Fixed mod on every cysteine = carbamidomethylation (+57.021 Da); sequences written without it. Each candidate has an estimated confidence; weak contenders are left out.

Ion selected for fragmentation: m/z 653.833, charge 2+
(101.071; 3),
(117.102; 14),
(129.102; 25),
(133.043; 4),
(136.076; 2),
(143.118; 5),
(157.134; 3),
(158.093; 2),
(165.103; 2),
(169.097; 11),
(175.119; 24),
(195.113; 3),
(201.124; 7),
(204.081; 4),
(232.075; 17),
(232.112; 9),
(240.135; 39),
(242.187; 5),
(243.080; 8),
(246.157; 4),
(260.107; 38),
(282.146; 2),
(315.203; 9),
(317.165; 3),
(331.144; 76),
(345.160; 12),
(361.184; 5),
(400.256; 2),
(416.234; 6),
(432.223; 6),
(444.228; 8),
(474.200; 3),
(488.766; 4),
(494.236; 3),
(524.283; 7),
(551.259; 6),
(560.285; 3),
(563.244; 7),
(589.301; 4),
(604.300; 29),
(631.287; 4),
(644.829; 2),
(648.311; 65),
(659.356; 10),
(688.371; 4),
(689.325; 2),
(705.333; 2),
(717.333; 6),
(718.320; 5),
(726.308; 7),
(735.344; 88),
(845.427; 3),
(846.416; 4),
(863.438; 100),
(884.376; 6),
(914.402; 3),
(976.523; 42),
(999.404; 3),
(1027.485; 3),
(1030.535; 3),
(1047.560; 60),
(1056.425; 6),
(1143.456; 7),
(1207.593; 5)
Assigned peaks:
| m/z | ion |
|---|---|
| 175.119 | y1 +R |
| 494.236 | y4 +FGD |
| 551.259 | y5 +G |
| 648.311 | y6 +P |
| 735.344 | y7 +S |
| 863.438 | y8 +K |
| 432.223 | y8++ |
| 976.523 | y9 +I |
| 488.766 | y9++ |
| 1047.560 | y10 +A |
| 524.283 | y10++ |
| 1207.593 | y11 +C |
| 604.300 | y11++ |
| 260.107 | b2 +VC |
| 331.144 | b3 +A |
| 444.228 | b4 +I |
| 659.356 | b6 +KS |
| 158.093 | y1-NH3 |
| 631.287 | y6-NH3 |
| 717.333 | y7-H2O |
| 718.320 | y7-NH3 |
| 845.427 | y8-H2O |
| 846.416 | y8-NH3 |
| 1030.535 | y10-NH3 |
| 232.112 | a2 |
| 416.234 | a4 |
| 644.829 | parent-H2O++ |
| 204.081 | int CA-CO |
| 232.075 | int CA |
| 242.187 | int IK |
| 345.160 | int CAI |
| 400.256 | int AIKS |
| 474.200 | int PGFGD |
| 133.043 | imm. C(cam) |
Top candidate: VCAIKSPGFGDR (99%)
Elemental formula: C56H91N17O17S
Theoretical neutral mass: 1305.6500 Da
Order taken from the database: F9-D11

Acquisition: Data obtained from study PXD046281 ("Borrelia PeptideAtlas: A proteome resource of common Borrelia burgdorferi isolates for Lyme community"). The sample originates from Borreliella burgdorferi. Recorded for this sample: run type: fraction series; strain: B31-5A4; extract: total proteome, high pH reversed-phase fractionation; fraction: fraction 7.